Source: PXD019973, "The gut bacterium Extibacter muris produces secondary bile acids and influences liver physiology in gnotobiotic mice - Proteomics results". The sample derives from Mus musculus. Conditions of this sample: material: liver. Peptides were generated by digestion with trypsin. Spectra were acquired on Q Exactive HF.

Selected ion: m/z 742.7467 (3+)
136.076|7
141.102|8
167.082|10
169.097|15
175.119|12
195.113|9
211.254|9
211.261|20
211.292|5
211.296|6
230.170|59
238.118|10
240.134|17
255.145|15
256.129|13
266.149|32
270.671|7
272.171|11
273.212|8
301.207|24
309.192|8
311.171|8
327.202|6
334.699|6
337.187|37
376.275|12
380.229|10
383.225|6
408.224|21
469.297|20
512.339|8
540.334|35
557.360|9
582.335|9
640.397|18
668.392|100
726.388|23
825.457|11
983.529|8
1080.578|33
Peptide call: (tmt)-APAAQPPAAAAPSAVGSPAAAPR
Posterior probability: 99%
Mods: a TMT 6/10/11-plex tag on the N-terminus; Molecular formula: C95[13C]4H161N28[15N]O29; Precursor mass error: +2.8 ppm; Share of listed intensity explained: 82%; Bond coverage: 11 of 22; Order not shown by the fragments: P2-A3, P6-A11, S13-A14, G16-S17, P18-A21
Fragment ions:
141.102: int PA-CO
169.097: int PA
175.119: y1
195.113: int PP
230.170: tag ion
238.118: int APS-H2O
240.134: int PAA
255.145: y2-NH3
256.129: int APS
266.149: int PPA
272.171: y2
273.212: a1
301.207: b1
311.171: int PAAA
337.187: int PPAA
408.224: int PPAAA
469.297: b3
512.339: a4
540.334: b4
582.335: y6
640.397: a5
668.392: b5
726.388: y8
825.457: y9
983.529: y11
1080.578: y12